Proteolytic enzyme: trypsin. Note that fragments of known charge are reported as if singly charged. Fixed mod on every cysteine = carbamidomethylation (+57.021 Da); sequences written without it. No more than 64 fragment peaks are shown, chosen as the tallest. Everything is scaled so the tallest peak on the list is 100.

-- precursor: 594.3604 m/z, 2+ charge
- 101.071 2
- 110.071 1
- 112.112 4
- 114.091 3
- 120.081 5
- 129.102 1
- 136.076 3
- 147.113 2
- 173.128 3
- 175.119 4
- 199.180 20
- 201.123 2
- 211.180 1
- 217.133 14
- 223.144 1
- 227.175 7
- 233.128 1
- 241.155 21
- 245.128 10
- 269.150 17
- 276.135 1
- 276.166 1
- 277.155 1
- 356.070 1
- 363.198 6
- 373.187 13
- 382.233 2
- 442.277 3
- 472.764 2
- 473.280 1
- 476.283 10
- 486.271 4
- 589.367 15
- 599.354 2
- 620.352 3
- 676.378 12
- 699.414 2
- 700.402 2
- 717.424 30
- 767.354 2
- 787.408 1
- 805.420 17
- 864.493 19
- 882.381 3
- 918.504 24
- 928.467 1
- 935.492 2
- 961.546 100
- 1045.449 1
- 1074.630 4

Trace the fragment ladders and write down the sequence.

The 2+ precursor ion, m/z 594.3604, has neutral mass 1186.706 Da.

Reading from the C-terminal end, the y series starts at water plus a proton (19.018):
y1 175.119: +156.101 = R
y2 276.166: +101.047 = T
y3 363.198: +87.032 = S
y4 476.283: +113.085 = L/I
y5 589.367: +113.084 = L/I
y6 717.424: +128.057 = Q
y7 864.493: +147.069 = F
y8 961.546: +97.053 = P
y9 1074.630: +113.084 = L/I
The whole peptide (MH+) lies 113.08 above the last y ion, matching L/I

Start at 1.007 (a proton) and follow the b series from the N-terminus:
b2 227.175: +226.168 = a mass that would fit L/I + L/I
b? 599.354: +372.179 = residues left unassigned

This spectrum was matched to ILPFQILSTR, which has a computed mass of 1186.707 Da. Telling L from I takes more than these masses.

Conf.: 0.99
Peak assignments:
- y8, 961.546
- y6, 717.424
- a2, 199.180
- y7, 864.493
- y5, 589.367
- int PF-CO, 217.133
- int PFQ, 373.187
- y4, 476.283
- int PF, 245.128
- b2, 227.175
- y3, 363.198
- imm. F, 120.081
- y1, 175.119
- y9, 1074.630
- int LPFQ, 486.271
- int LS-CO, 173.128
- y6-NH3, 700.402
- y8-NH3(2+), 472.764
- y6-H2O, 699.414
- int LS, 201.123
- imm. Q, 101.071
- b5, 599.354
- int FQ, 276.135
- y2, 276.166